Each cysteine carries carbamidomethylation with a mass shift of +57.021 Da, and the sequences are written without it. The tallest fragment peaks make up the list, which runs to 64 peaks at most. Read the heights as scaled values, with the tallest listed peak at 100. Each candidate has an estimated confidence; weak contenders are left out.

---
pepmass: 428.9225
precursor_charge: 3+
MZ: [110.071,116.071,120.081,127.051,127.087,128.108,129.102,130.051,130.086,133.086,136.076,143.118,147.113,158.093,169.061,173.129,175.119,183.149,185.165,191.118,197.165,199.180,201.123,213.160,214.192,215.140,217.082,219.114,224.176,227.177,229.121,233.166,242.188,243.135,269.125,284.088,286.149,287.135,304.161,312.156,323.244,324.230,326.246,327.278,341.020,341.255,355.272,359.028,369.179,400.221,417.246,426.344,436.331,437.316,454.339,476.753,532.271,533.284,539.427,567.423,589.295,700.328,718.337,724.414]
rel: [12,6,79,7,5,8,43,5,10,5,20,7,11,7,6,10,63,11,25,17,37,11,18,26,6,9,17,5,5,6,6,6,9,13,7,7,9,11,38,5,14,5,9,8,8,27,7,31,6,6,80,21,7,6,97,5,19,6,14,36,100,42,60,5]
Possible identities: {"KLVIIEGDLER": 0.99}
PTMs: none; Elemental formula: C57H101N15O18; Calculated mass: 1283.7449 Da; Mass error: +0.6 ppm; Share of listed intensity explained: 66%; Taxon: Homo sapiens; Precursor neutral mass: 1283.746 Da; Order not shown by the fragments: K1-L2
Annotated peaks:
* 158.09 = y1-NH3
* 175.12 = y1
* 185.17 = int. LV-CO
* 199.18 = int. II-CO
* 201.12 = int. DL-CO
* 213.16 = int. LV
* 214.19 = a2
* 215.14 = int. IE-CO
* 224.18 = b2-H2O
* 227.18 = int. II
* 229.12 = int. DL
* 242.19 = b2
* 243.14 = int. IE
* 286.15 = y2-H2O
* 287.14 = y2-NH3
* 304.16 = y2
* 323.24 = b3-H2O
* 324.23 = b3-NH3
* 326.25 = int. LVI
* 341.26 = b3
* 400.22 = y3-NH3
* 417.25 = y3
* 426.34 = a4
* 436.33 = b4-H2O
* 437.32 = b4-NH3
* 454.34 = b4
* 532.27 = y4
* 539.43 = a5
* 567.42 = b5
* 589.30 = y5
* 700.33 = y6-H2O
* 718.34 = y6

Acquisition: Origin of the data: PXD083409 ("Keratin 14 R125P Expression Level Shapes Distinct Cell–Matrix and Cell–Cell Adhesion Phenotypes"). The sample originates from Homo sapiens. Recorded for this sample: material: integrin adhesion complexes from keratinocytes; time: 72 h culture; extract: DTBP-crosslinked integrin adhesion complex isolation, in-gel trypsin digestion. Cleavage enzyme: trypsin. Run on Q Exactive HF.